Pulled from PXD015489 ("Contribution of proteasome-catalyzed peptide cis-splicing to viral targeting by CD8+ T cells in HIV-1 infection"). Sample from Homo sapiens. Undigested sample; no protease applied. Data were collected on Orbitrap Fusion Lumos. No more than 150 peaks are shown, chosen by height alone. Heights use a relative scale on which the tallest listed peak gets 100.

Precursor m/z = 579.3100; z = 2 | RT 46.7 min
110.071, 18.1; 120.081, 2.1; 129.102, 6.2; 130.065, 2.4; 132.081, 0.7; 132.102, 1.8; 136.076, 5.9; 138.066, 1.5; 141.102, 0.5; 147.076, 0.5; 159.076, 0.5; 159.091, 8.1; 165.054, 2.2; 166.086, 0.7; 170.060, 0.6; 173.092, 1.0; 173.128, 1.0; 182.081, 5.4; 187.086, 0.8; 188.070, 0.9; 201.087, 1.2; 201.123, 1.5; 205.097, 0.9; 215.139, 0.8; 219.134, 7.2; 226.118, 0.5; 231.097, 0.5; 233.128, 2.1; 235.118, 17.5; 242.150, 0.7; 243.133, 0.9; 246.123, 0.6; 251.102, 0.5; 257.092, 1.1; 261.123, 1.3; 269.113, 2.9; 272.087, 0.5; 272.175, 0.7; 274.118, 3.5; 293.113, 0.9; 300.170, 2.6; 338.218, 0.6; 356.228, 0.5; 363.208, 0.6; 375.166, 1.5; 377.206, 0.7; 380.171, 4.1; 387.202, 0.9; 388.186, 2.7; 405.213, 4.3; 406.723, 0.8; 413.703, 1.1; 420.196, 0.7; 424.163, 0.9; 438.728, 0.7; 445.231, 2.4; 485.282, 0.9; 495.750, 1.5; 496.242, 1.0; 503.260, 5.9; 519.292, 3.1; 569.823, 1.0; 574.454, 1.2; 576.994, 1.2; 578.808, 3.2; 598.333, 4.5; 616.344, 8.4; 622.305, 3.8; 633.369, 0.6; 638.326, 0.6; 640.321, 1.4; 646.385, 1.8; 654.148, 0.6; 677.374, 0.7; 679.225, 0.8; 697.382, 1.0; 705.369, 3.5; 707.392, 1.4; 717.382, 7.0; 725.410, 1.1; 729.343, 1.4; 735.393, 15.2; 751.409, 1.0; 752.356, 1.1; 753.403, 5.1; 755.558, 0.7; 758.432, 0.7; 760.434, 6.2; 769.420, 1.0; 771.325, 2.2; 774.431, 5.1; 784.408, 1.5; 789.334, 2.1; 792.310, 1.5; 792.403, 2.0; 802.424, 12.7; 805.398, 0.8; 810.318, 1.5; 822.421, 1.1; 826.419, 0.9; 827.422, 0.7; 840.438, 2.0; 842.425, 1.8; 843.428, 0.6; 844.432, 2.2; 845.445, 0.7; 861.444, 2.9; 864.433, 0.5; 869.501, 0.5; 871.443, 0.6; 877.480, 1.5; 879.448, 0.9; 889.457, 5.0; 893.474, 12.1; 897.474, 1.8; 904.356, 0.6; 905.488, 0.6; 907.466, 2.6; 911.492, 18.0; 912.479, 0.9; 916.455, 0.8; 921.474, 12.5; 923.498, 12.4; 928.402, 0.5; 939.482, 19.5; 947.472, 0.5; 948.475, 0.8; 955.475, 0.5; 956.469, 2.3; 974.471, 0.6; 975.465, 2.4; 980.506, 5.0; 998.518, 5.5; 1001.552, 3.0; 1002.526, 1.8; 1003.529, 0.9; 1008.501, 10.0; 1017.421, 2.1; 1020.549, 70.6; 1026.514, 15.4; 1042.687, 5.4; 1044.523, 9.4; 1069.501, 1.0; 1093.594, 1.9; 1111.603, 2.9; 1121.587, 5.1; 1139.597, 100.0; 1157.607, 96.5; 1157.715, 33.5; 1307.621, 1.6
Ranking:
* HPYNKLWSL	99%
Chemical formula: C56H80N14O13 | Theoretical neutral mass: 1156.6029 Da | Error: +2.2 ppm | Cleavages seen: 8 of 8 | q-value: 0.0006 | From protein: DENN domain-containing protein 1A (DENND1A, Q8TEH3) | Organism: Homo sapiens | Neutral mass: 1156.605 Da
Annotation: imm H = 110.071; y1 = 132.102; imm Y = 136.076; imm W = 159.091; y2-18 = 201.123; y2 = 219.134; b2 = 235.118; int. NKL = 356.228; int. PYN = 375.166; b6^2 = 377.206; b3-18 = 380.171; y3-18 = 387.202; y3 = 405.213; int. PYNK = 503.260; int. YNKL = 519.292; int. PYNKL = 616.344; b5-18 = 622.305; b5 = 640.321; y5 = 646.385; a6 = 725.410; b6-18 = 735.393; b6 = 753.403; y6 = 760.434; int. PYNKLW = 802.424; y7-18 = 905.488; a7 = 911.492; b7-18 = 921.474; y7 = 923.498; b7 = 939.482; a8 = 998.518; b8-18 = 1008.501; y8 = 1020.549; b8 = 1026.514; parent = 1157.607